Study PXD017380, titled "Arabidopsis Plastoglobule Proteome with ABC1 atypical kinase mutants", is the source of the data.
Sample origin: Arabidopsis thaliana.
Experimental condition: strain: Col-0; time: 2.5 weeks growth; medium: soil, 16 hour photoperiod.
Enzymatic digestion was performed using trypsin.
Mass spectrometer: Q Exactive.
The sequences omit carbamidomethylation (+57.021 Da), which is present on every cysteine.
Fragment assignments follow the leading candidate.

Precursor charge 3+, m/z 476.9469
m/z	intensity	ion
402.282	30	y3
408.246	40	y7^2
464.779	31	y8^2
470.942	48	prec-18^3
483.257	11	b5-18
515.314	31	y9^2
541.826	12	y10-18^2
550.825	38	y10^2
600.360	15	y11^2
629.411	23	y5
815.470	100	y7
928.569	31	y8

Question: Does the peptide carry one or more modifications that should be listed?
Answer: No.

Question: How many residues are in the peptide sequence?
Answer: Its length is 13 residues.

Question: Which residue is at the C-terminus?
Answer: Arginine, written R.

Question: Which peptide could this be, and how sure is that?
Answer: QTVATLGENIKVR
Confidence: 99%
Competing matches: n/a